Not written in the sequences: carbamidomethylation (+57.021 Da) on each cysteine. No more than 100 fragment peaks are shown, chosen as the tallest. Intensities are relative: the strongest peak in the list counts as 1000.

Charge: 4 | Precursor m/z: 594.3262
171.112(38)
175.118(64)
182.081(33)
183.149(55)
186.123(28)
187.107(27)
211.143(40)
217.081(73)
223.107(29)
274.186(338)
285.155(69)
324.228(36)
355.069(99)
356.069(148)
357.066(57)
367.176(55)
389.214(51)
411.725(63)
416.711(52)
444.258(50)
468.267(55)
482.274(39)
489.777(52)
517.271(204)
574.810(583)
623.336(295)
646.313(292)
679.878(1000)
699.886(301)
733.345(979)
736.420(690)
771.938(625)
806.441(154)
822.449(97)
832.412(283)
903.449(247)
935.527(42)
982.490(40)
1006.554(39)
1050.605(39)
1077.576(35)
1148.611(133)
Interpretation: ADKGDRLHLAAPILAVSEQDVR
Certainty: 0.99
Could also be: none in contention
Precursor mass error: -0.3 ppm
Share of listed intensity explained: 82%
Cleavages seen: 12 of 21
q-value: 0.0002
Order taken from the database: A1-A10
Peak labels: internal-AV = 171.112, y1 = 175.118, internal-PI-CO = 183.149, internal-KG = 186.123, internal-VS = 187.107, internal-PI = 211.143, internal-SE = 217.081, y2 = 274.186, internal-PIL = 324.228, y6++ = 367.176, y3 = 389.214, y7++ = 416.711, y4 = 517.271, b11++ = 574.810, b12++ = 623.336, y5 = 646.313, b13++ = 679.878, y6 = 733.345, b14++ = 736.420, b15++ = 771.938, y7 = 832.412, y8 = 903.449, y17-H2O++ = 935.527, b10 = 1077.576, b11 = 1148.611

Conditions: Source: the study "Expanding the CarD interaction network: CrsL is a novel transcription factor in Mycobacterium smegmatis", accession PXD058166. The sample was prepared from Mycolicibacterium smegmatis. Experimental condition: material: cells; genotype: wild type (untagged); time: stationary phase (24 h); medium: Middlebrook 7H9 with 0.2% glycerol and 0.05% Tween 80; extract: anti-FLAG immunoprecipitation eluate. enzyme=trypsin. Instrument: Orbitrap Fusion Lumos (fragmentation by HCD).